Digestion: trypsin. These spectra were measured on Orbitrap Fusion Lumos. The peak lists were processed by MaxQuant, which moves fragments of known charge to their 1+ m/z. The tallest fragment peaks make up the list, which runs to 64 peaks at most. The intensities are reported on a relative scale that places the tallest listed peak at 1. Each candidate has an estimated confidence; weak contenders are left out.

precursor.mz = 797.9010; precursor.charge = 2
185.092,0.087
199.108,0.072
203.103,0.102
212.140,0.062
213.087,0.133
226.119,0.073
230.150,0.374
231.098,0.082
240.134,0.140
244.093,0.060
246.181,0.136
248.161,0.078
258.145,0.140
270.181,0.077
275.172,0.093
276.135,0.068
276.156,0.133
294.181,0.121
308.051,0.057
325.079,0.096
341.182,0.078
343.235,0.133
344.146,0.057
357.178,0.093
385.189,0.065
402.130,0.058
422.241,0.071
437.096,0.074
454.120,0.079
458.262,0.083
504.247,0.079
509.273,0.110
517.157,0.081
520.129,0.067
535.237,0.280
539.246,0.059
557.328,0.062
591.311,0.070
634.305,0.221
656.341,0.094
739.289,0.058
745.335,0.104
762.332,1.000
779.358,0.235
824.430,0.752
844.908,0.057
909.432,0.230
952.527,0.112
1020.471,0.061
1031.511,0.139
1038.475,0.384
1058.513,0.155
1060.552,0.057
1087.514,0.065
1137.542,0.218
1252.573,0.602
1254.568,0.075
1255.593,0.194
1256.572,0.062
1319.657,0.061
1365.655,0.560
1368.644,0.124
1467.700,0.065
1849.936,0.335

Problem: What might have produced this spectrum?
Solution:
  TKIDVEFQVGSDEK, 0.99

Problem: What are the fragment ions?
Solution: y2 = 276.156, y5 = 535.237, y6 = 634.305, y8 = 909.432, y9 = 1038.475, y10 = 1137.542, y11 = 1252.573, y12 = 1365.655, b2 = 230.150, b3 = 343.235, b4 = 458.262, b5 = 557.328, b12 = 1319.657, y2-H2O = 258.145, y7-NH3 = 745.335, y9-H2O = 1020.471, b2-H2O = 212.140, int(DVE) = 344.146, int(VEFQ) = 504.247

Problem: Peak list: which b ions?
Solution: b2, b3, b4, b5 and b12.

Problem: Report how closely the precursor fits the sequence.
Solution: The calculated value is m/z 797.9016, and the resulting error is -0.7 ppm.

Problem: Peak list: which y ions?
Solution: y2, y5, y6, y8, y9, y10, y11 and y12.